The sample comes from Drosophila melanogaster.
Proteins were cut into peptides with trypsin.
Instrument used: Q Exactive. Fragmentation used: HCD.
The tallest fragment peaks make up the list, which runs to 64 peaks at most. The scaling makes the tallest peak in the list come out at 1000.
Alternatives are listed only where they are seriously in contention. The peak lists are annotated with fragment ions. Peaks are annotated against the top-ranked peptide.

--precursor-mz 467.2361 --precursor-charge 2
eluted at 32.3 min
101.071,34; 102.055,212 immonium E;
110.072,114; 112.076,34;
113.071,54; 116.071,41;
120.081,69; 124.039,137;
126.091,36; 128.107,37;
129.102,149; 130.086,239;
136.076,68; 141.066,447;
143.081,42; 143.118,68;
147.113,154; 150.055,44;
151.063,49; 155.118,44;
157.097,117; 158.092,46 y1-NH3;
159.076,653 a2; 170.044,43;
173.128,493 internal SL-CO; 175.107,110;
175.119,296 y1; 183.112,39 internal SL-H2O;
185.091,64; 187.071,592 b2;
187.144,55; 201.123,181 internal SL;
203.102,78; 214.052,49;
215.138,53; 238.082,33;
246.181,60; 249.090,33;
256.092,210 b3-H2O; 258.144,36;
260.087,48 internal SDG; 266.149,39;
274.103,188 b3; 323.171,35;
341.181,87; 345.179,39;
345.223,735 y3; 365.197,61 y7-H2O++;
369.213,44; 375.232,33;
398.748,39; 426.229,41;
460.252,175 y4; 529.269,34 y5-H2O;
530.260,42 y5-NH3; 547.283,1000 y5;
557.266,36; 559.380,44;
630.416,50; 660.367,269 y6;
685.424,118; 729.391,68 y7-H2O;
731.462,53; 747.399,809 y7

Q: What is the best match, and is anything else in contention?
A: GESLSDGIR, probability 99%

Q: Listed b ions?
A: b2 and b3.

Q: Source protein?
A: Midkine and pleiotrophin 2, isoform D (miple2, M9PDI0), residues 27 to 35.